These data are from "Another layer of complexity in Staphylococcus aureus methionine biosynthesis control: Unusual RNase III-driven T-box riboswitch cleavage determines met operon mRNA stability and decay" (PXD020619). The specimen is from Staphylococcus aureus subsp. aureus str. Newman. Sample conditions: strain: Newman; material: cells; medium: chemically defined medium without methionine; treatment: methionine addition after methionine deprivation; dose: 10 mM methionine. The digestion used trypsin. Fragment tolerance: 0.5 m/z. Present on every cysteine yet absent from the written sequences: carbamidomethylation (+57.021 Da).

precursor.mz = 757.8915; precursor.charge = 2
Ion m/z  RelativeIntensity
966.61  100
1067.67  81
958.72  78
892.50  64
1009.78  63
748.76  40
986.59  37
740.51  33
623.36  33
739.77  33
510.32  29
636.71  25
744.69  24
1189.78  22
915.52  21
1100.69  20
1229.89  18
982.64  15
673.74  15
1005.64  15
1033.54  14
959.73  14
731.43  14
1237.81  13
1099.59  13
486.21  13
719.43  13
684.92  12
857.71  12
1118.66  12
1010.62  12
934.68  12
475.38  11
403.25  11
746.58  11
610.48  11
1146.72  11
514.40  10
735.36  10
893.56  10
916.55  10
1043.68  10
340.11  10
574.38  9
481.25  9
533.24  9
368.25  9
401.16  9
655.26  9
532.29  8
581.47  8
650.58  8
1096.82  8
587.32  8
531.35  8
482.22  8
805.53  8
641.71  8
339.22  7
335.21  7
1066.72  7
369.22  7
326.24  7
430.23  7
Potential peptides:
1. YNGLTPNQIIDMK(+8) (near certain)
Mods: a heavy SILAC label on K13
Molecular formula: C60[13C]6H107N15[15N]2O21S
Precursor mass error: -0.4 ppm
Matched intensity: 27%
Cleavages seen: 7 of 12
From protein: DNA polymerase I (polA, A0A0H3K8Y7)
Location: 168-180
Measured neutral mass: 1513.768 Da
What each peak is: {"966.61": "y(8)", "1067.67": "y(9)", "748.76": "p-H2O++", "1229.89": "b(11)", "1237.81": "y(11)", "610.48": "y(5)-NH3 or y(11)-H2O++", "514.40": "y(4)", "401.16": "y(3)", "532.29": "b(5)-NH3", "1096.82": "b(10)-H2O", "531.35": "b(5)-H2O", "335.21": "b(3)", "430.23": "b(4)-H2O"}